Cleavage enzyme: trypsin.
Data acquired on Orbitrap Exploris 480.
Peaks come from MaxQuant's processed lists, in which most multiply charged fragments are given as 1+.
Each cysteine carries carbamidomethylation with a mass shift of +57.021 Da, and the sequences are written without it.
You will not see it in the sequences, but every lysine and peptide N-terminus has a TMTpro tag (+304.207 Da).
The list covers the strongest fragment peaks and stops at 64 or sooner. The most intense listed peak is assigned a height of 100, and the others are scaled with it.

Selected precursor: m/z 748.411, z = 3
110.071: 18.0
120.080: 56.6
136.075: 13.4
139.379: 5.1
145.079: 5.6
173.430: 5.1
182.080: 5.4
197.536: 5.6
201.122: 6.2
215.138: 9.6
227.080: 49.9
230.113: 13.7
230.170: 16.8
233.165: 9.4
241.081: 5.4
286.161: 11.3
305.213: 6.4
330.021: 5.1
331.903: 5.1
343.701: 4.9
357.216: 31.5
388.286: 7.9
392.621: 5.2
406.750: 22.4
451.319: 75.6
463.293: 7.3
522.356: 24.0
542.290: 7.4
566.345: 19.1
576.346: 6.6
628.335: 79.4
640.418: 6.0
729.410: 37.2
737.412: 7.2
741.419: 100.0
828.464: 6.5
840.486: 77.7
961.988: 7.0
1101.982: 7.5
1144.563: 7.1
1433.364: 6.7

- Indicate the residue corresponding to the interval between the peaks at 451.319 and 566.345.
  The gap amounts to 115.026; the matching residue is aspartate (D) at residue mass 115.027.

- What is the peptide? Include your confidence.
  EHGLVIFADEVYDK
How sure: secure, 99%

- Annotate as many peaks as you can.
  - 451.32: y1 +K
- 566.35: y2 +D
- 729.41: y3 +Y
- 286.16: b2 2+ +EH
- 628.34: b3 +G
- 741.42: b4 +L
- 840.49: b5 +V
- 110.07: imm H
- 120.08: imm F
- 136.08: imm Y
- 305.21: tag ion

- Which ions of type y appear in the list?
  y1, y2 and y3.

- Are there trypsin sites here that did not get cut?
  No, none.

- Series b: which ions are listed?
  b2, b3, b4 and b5.

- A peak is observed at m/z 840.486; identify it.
  The ion at m/z 840.486 is b5, corresponding to the first 5 residues (EHGLV), charge 1+.